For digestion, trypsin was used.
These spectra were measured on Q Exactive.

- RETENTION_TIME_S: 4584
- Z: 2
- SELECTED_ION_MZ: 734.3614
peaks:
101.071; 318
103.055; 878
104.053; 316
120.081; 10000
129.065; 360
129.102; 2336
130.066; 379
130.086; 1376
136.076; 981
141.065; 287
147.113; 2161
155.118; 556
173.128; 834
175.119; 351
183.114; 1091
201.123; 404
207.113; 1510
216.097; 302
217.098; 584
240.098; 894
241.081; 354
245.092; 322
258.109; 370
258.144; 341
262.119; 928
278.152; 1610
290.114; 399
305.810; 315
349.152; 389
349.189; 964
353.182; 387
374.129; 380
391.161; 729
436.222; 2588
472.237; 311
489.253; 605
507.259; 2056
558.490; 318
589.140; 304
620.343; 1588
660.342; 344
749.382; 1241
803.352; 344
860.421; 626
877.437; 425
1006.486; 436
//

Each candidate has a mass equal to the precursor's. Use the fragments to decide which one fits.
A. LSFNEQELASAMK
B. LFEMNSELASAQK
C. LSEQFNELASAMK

Candidate A. The counts of b and y ions that match are 10 for A, 1 for B and 8 for C.

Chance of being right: 0.99
Annotation:
  147.113 y1
  278.152 y2
  349.189 y3
  436.222 y4
  507.259 y5
  620.343 y6
  749.382 y7
  877.437 y8
  1006.486 y9
  201.123 b2
  129.102 y1-H2O
  130.086 y1-NH3
  489.253 y5-H2O
  860.421 y8-NH3
  183.114 b2-H2O
  173.128 a2
  240.098 internal-EQ-H2O
  258.109 internal-EQ
  262.119 internal-FN
  290.114 internal-SAM
  349.152 internal-SFN
  391.161 internal-FNE
  101.071 immonium Q
  104.053 immonium M
  120.081 immonium F